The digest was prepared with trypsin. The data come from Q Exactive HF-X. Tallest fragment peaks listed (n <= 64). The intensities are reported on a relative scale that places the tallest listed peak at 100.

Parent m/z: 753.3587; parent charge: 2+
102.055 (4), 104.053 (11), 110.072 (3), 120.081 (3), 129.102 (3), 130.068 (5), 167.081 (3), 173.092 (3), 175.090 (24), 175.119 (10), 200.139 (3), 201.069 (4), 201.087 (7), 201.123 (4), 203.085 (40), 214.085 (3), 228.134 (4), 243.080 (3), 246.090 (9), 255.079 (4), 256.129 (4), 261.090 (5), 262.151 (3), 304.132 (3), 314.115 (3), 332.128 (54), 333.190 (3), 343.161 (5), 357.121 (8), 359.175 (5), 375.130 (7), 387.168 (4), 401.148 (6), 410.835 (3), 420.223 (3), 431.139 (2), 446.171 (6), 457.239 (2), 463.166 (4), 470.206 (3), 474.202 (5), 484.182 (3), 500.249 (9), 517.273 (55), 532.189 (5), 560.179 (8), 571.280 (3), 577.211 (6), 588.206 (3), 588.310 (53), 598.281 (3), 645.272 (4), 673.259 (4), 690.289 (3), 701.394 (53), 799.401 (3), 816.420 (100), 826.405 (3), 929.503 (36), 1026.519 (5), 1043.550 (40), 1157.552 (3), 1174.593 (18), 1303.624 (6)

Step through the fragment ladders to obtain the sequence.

Neutral mass 1504.703 Da (precursor m/z 753.3587, 2+).

Reading the y ions from the C-terminus, with water plus a proton (19.018) as the start:
y1 175.119: +156.101 = R
y2 262.151: +87.032 = S
y3 333.190: +71.039 = A
y4 420.223: +87.033 = S
y5 517.273: +97.050 = P
y6 588.310: +71.037 = A
y7 701.394: +113.084 = L/I
y8 816.420: +115.026 = D
y9 929.503: +113.083 = L/I
y10 1043.550: +114.047 = N
y11 1174.593: +131.043 = M
y12 1303.624: +129.031 = E
Step from the final y ion to the whole peptide (MH+): 202.09 = maybe A + M, or T + T; order not shown

The b ladder begins at 1.007 (a proton) and is read from the N-terminus:
b2 203.085: +202.078 = maybe A + M, or D + S, or T + T; order not shown
b3 332.128: +129.043 = E
b4 463.166: +131.038 = M
b5 577.211: +114.045 = N
b6 690.289: +113.078 = L/I

Putting the steps together: [gap 202.078]EMNLDLAPSASR. This is not a full sequence. Leu and Ile weigh the same, so both are written L.

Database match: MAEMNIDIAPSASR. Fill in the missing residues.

202.078: MA, 202.078 by calculation
Its calculated mass is 1504.701 Da, and the precursor gives 1504.703.

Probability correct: 99%
Peak assignments: y1 +R 175.119 | y2 +S 262.151 | y3 +A 333.190 | y4 +S 420.223 | y5 +P 517.273 | y6 +A 588.310 | y7 +I 701.394 | y8 +D 816.420 | y9 +I 929.503 | y10 +N 1043.550 | y11 +M 1174.593 | y12 +E 1303.624 | b2 +MA 203.085 | b3 +E 332.128 | b4 +M 463.166 | b5 +N 577.211 | b6 +I 690.289 | y5-17 500.249 | y6-17 571.280 | y8-17 799.401 | y10-17 1026.519 | y11-17 1157.552 | b3-18 314.115 | b5-17 560.179 | a2 175.090 | a3 304.132 | internal AE-28 173.092 | internal NI-28 200.139 | internal AE 201.087 | internal NI 228.134 | internal EM-18 243.080 | internal MN 246.090 | internal APS 256.129 | internal EM 261.090 | internal NID 343.161 | internal MNI 359.175 | internal AEMN 446.171 | internal MNID 474.202 | imm E 102.055 | imm M 104.053